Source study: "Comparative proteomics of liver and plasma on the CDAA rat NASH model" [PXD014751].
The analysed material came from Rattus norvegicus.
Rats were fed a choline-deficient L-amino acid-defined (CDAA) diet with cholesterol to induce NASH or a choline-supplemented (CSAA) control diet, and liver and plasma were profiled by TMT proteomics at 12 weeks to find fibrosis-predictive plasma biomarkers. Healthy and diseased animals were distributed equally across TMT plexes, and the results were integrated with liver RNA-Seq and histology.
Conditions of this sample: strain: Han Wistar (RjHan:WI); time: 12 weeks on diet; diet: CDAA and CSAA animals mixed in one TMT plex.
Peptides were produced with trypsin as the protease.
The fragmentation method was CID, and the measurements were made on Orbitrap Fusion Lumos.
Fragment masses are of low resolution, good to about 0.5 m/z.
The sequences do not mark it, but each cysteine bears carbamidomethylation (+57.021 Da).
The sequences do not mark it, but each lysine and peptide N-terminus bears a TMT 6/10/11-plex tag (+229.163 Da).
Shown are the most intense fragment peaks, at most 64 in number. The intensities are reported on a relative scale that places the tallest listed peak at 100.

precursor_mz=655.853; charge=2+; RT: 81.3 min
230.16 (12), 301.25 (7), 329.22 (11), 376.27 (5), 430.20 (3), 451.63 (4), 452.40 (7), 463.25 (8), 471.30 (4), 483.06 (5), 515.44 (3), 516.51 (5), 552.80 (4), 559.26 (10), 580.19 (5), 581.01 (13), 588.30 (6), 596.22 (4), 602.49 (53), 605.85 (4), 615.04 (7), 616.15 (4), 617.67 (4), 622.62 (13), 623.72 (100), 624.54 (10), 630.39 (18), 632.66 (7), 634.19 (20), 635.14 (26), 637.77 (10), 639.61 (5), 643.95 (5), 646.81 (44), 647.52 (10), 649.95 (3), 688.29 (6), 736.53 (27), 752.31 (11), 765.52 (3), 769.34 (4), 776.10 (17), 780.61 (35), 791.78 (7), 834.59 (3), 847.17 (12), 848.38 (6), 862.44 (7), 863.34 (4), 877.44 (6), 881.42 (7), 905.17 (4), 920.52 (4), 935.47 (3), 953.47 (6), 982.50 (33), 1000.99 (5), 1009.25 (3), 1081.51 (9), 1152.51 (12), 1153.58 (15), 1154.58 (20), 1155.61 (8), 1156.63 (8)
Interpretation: VTEECSK
Certainty: very strong
Intensity explained: 21%
Precursor neutral mass: 1309.691 Da
Matched peaks:
mz,ion
301.25,a1
329.22,b1
376.27,y1
430.20,b2
463.25,y2
559.26,b3
646.81,precursor-H2O^2+
688.29,b4
752.31,y4
848.38,b5
881.42,y5
935.47,b6
982.50,y6